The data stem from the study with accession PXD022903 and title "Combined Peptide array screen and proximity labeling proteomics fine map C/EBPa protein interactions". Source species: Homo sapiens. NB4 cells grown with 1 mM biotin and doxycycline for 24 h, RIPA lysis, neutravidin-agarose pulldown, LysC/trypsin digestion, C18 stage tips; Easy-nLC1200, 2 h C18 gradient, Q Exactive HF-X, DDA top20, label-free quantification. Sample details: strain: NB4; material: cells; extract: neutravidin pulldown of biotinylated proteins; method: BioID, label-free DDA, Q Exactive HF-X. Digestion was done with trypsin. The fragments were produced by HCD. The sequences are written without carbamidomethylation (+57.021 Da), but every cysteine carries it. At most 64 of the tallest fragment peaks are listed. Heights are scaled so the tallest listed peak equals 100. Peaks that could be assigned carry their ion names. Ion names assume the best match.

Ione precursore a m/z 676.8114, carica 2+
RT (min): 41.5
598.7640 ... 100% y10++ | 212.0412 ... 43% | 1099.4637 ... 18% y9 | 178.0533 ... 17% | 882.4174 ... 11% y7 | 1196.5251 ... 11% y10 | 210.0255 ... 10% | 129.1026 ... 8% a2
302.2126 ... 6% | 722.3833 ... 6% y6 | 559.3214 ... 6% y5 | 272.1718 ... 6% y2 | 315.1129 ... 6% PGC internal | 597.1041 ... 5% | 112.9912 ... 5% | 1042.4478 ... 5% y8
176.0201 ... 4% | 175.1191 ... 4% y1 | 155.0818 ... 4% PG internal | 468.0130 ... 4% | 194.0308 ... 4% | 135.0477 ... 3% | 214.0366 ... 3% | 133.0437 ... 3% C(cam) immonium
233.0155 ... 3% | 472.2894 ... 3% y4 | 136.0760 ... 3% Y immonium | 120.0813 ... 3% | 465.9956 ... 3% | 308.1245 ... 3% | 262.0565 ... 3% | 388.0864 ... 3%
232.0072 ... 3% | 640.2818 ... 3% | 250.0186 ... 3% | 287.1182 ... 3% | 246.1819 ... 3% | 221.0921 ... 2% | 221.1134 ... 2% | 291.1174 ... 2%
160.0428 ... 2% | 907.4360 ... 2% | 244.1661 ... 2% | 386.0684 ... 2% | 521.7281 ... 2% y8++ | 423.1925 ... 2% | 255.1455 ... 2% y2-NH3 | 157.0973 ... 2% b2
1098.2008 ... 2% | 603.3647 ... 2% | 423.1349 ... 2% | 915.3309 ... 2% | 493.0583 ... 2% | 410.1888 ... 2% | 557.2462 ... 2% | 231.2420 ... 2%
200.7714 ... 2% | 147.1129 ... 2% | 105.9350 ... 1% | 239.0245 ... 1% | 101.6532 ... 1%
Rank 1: GVPGCCYSSLPR
Match probability: 99%
Lower-ranked matches: none
Elemental formula: C56H89N17O18S2
Explained intensity: 54%
Cleavages seen: 9 of 11
Neutral mass: 1351.608 Da
Order not fixed by the main ion series: G1-V2, S9-L10